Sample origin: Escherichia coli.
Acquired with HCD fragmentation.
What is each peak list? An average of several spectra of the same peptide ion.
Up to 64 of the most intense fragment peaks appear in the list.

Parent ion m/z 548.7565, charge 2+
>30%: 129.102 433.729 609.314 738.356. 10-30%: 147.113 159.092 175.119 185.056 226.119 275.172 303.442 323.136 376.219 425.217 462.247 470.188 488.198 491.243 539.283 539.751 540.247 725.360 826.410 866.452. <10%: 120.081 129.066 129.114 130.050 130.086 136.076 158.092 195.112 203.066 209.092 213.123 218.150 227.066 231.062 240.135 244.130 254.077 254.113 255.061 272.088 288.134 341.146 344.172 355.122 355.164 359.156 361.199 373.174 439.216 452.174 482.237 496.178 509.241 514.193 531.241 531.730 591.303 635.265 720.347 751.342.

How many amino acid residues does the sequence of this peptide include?
The peptide has 8 residues.

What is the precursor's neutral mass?
The value is 1095.498 Da, the product of (m/z − 1.00728) and 2.

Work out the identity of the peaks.
175.119 y1, 361.199 y2, 462.247 y3, 609.314 y4, 738.356 y5, 866.452 y6, 433.729 y6²⁺, 491.243 y7²⁺, 231.062 b2, 359.156 b3, 488.198 b4, 635.265 b5, 158.092 y1-NH3, 344.172 y2-NH3, 591.303 y4-H2O, 720.347 y5-H2O, 425.217 y6-NH3²⁺, 482.237 y7-H2O²⁺, 341.146 b3-H2O, 470.188 b4-H2O, 203.066 a2, 539.751 precursor-H2O²⁺, 540.247 precursor-NH3²⁺, 244.130 int. DK, 288.134 int. TW, 355.164 int. DKE-H2O, 373.174 int. DKE, 120.081 imm(F), 129.114 imm(R), 159.092 imm(W)

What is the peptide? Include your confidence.
DDKEFTWR (confident)

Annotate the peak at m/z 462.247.
Identity of m/z 462.247: y3 - the last 3 residues (TWR), charge 1+.

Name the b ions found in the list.
b2, b3, b4 and b5.

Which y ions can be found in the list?
y1, y2, y3, y4, y5, y6 and y7.